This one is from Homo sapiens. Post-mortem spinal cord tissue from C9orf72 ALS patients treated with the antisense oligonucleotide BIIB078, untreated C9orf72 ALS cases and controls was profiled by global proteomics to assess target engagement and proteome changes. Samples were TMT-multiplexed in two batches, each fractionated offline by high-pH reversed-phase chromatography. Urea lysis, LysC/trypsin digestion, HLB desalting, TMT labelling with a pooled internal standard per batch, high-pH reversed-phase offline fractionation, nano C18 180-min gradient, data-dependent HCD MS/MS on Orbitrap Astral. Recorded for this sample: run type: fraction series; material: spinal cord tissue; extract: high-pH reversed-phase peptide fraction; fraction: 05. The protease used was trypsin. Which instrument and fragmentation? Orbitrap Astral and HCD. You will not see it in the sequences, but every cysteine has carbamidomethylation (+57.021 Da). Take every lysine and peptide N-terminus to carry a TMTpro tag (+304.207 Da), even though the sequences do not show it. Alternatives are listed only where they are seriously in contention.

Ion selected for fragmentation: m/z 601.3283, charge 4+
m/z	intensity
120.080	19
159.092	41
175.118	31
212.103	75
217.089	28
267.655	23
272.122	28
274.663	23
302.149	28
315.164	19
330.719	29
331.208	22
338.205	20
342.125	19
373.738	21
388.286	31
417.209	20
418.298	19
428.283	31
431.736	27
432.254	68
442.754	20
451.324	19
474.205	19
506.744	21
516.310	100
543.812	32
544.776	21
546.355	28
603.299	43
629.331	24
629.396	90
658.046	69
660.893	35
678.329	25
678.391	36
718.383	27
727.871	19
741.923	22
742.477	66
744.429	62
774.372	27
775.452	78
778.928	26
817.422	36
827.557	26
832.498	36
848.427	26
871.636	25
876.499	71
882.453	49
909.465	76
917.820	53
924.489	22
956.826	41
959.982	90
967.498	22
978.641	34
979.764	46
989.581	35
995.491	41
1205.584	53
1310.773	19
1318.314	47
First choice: PGGLLLGDVAPNFEANTTVGR
Probability: 0.90
Modified residues: only the fixed ones | Theoretical neutral mass: 2401.2926 Da | Mass error: -3.5 ppm | Intensity explained: 25% | Bond coverage: 9 of 20 | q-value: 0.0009 | Protein: Peroxiredoxin-6 (PRDX6, P30041) | Position in protein: 2-22 | Species: Homo sapiens | Residues whose order the peaks leave open: P1-G3, G7-A10, P11-E14, A15-T17, V19-G20
Annotated peaks: 120.08 [imm(F)], 175.12 [y1], 272.12 [int(GDV)], 331.21 [y3], 432.25 [y4], 516.31 [b3], 603.30 [y11++], 629.33 [y6-H2O], 629.40 [b4], 718.38 [y7], 742.48 [b5], 774.37 [y15++], 1205.58 [y11]